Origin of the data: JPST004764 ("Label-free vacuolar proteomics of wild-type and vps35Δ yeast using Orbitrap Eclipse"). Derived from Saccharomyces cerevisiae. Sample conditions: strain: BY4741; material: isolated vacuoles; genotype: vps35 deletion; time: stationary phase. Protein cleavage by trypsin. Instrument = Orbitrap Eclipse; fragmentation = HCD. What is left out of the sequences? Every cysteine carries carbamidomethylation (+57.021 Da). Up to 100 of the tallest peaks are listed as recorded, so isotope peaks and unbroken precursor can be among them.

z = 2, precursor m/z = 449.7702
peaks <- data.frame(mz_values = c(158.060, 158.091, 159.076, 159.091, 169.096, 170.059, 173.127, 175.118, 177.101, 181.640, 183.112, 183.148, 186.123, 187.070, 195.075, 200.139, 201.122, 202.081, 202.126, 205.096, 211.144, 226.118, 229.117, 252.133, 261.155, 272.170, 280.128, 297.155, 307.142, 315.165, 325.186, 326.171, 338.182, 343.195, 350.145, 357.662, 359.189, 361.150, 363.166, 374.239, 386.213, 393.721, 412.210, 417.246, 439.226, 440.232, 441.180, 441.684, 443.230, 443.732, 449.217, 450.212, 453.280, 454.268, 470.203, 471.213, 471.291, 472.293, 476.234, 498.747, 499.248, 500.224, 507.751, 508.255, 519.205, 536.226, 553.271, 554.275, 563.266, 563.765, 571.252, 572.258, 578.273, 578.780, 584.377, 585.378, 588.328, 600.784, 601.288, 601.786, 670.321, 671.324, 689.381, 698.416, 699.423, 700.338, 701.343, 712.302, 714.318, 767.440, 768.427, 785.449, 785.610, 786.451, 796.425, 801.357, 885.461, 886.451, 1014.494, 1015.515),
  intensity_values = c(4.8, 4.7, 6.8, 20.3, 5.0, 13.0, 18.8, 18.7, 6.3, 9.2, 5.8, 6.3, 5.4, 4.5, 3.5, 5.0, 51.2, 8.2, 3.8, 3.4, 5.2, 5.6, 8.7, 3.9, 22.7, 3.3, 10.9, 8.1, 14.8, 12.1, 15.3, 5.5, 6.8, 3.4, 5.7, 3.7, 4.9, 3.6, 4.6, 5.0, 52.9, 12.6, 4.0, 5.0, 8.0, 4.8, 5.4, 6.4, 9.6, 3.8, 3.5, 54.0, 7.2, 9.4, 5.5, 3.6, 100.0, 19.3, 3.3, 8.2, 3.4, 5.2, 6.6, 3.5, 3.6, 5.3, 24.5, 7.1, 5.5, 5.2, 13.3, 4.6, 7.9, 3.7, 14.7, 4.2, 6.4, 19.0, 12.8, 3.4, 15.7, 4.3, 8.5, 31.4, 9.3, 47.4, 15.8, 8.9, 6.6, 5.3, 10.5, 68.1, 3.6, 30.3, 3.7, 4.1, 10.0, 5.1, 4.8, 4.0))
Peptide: ISNLPLNK, 99%
Modified residues: none | Molecular formula: C40H71N11O12 | Calculated mass: 897.5284 Da | Mass error: -2.8 ppm | Bonds covered: 6 of 7 | Protein: Nitrogen permease regulator 2 (NPR2, P39923) | Residues: 346-353 | Organism: Saccharomyces cerevisiae | Neutral mass: 897.526 Da
Fragment assignments:
261.155 → y2
374.239 → y3
471.291 → y4
584.377 → y5
698.416 → y6
785.449 → y7
201.122 → b2
315.165 → b3
453.280 → y4-H2O
454.268 → y4-NH3
767.440 → y7-H2O
768.427 → y7-NH3
183.112 → b2-H2O
297.155 → b3-H2O
173.127 → a2
325.186 → int. NLP
202.126 → b2 isotope
472.293 → y4 isotope
585.378 → y5 isotope
699.423 → y6 isotope
786.451 → y7 isotope